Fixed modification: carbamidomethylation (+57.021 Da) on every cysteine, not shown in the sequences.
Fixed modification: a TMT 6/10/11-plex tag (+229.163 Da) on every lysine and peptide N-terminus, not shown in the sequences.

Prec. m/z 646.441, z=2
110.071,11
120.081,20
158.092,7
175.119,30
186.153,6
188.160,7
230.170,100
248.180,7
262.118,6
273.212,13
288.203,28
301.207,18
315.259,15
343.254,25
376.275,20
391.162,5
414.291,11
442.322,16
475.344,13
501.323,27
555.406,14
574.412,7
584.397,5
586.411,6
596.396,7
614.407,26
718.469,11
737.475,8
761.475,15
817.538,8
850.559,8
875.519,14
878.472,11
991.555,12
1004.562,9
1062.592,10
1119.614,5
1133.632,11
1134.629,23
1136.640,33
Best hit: LVLYVVK
Assignment confidence: 99%
Modified residues: only the fixed ones | Intensity explained: 39% | Bond coverage: 6 of 6 | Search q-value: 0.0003 | Protein: 2-5A-dependent ribonuclease (RNASEL, Q05823) | Protein positions: 527-533 | Protein's organism: Homo sapiens | Neutral mass: 1290.867 Da
Annotation: tag ion at 230.170 | a1 at 315.259 | b1 at 343.254 | y1 at 376.275 | b2 at 442.322 | y2 at 475.344 | b3 at 555.406 | y3 at 574.412 | b4 at 718.469 | y4 at 737.475 | b5 at 817.538 | y5 at 850.559

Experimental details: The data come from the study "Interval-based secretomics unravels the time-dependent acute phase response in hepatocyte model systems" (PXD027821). The sample derives from Homo sapiens. Protein digestion was performed with trypsin. What were the spectra measured on? Q Exactive.